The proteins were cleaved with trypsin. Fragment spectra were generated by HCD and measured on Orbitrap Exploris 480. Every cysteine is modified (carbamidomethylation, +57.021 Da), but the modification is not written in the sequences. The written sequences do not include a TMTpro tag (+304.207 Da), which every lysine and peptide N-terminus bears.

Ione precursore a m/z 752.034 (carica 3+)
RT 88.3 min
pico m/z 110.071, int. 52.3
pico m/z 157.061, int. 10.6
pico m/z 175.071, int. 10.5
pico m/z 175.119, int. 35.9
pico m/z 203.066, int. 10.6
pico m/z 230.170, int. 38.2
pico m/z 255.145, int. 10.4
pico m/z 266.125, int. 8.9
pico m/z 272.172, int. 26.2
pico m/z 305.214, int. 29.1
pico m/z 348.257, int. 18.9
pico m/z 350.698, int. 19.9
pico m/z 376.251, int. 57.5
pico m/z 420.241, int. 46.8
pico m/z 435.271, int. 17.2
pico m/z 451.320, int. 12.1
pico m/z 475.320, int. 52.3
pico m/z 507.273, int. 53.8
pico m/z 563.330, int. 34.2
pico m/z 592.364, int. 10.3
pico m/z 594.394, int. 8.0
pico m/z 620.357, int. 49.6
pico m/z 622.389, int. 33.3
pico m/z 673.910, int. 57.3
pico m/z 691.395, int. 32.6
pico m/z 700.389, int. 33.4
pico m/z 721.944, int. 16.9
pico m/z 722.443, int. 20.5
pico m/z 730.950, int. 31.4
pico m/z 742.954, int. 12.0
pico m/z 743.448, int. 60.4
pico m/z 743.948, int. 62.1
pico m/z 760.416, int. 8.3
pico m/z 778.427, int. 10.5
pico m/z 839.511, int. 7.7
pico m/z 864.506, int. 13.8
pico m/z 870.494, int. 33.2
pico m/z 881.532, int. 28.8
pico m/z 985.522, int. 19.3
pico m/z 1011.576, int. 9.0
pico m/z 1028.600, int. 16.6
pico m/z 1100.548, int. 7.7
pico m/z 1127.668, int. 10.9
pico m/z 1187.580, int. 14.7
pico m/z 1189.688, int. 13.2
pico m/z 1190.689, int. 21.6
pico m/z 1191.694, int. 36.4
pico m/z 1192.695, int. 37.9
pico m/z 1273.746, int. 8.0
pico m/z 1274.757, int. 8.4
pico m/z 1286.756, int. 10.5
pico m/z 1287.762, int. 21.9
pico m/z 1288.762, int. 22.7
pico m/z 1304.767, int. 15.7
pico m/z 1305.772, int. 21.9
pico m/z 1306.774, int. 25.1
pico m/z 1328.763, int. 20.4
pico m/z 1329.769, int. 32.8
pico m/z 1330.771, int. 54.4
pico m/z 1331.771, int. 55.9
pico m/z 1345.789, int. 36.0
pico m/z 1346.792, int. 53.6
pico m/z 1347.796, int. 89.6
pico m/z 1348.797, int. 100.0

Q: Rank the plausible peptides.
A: N[Deamidated]SIASSSDSDDGLHQFLR - confident, 99%

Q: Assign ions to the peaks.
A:
- 507.273: b2
- 110.071: imm(H)
- 620.357: b3
- 420.241: b1
- 175.119: y1
- 563.330: y4
- 700.389: y5
- 870.494: y7
- 691.395: b4
- 305.214: tag ion
- 350.698: y5++
- 985.522: y8
- 435.271: y3
- 1187.580: y10
- 778.427: b5
- 592.364: a3
- 760.416: b5-H2O
- 1100.548: y9

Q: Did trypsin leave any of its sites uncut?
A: No site was missed.

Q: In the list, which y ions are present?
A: y1, y3, y4, y5, y7, y8, y9 and y10.

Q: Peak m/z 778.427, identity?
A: The annotation at m/z 778.427 is b5, which stands for the first 5 residues (NSIAS), charge 1+.